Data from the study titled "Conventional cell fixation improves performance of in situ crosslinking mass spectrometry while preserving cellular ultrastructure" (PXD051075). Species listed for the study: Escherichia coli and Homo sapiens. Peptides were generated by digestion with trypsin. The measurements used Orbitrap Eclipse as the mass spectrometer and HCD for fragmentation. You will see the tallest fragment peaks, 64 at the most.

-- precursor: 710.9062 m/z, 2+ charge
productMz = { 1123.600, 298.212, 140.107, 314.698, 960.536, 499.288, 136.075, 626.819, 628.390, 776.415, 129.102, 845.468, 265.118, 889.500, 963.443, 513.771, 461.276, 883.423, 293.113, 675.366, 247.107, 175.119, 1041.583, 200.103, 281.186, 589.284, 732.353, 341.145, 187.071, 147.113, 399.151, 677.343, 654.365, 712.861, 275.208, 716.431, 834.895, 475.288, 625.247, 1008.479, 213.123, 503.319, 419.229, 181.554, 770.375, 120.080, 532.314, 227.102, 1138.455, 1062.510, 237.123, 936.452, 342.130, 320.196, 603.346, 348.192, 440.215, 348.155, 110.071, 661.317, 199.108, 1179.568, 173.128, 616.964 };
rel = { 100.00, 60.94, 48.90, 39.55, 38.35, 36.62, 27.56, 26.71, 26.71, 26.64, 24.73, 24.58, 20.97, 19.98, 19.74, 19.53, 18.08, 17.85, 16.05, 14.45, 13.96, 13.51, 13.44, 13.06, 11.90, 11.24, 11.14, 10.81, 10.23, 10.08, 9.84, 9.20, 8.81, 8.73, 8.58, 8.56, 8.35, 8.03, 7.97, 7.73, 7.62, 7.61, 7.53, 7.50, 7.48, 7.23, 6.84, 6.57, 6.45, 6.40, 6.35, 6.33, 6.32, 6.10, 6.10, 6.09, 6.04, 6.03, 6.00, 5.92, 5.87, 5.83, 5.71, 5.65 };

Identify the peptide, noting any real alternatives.
LK[+56.0262]YALTGDEVKK - highly likely

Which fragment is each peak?
y1 = 147.113; y2 = 275.208; y4 = 503.319; y6 = 675.366; y7 = 776.415; y8 = 889.500; y9 = 960.536; y10 = 1123.600; y11++ = 654.365; b2 = 298.212; b3 = 461.276; b4 = 532.314; y1-H2O = 129.102; b2-NH3 = 281.186; int YAL = 348.192; int K[+56.0262]YA = 419.229; imm(Y) = 136.075

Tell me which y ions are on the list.
y1, y2, y4, y6, y7, y8, y9, y10 and y11.